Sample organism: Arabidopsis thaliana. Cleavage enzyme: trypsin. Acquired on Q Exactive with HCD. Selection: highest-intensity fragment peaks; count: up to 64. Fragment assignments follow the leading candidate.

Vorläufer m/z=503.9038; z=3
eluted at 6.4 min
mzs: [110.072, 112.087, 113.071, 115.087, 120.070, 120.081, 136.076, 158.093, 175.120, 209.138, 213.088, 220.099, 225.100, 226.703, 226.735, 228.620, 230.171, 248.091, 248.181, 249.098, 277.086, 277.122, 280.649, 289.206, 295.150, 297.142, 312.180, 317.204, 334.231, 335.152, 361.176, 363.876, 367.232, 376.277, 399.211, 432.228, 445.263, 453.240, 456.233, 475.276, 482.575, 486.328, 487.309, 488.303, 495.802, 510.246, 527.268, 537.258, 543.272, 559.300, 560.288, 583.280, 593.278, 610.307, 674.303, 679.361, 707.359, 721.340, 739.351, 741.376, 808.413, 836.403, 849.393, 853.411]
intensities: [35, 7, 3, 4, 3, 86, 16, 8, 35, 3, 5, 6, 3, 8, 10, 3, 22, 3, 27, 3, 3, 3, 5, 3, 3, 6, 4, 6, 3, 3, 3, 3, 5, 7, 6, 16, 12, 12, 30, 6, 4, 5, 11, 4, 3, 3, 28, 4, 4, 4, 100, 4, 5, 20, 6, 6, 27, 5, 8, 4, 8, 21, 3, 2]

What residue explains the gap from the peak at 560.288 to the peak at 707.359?
Gap 147.071: phenylalanine (F), residue mass 147.068.

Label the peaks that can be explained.
175.120: y1 +R, 312.180: y2 +H, 399.211: y3 +S, 456.233: y4 +G, 228.620: y4^2+, 527.268: y5 +A, 674.303: y6 +M[+15.9949], 317.204: b1 +[+229.1629]-S, 445.263: b2 +Q, 560.288: b3 +D, 707.359: b4 +F, 836.403: b5 +E, 158.093: y1-NH3, 295.150: y2-NH3, 510.246: y5-NH3, 610.307: y6-CH4SO, 739.351: y7-CH4SO, 289.206: a1, 679.361: a4, 808.413: a5, 482.575: precursor-CH4SO^3+, 225.100: int SH, 277.086: int EM[+15.9949], 277.122: int FE, 110.072: imm H, 112.087: imm R-NH3, 120.081: imm F, 230.171: tag ion

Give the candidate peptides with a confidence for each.
[+229.1629]-SQDFEM[+15.9949]AGSHR
Confidence: 90%

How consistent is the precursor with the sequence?
A theoretical m/z of 503.9033 puts the error at +1.0 ppm.

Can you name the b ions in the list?
b1, b2, b3, b4 and b5.

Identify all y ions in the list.
y1, y2, y3, y4, y5 and y6.

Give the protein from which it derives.
Chaperone protein ClpC2, chloroplastic (CLPC2, Q9SXJ7), residues 548 to 558 (shared; other genes: 3).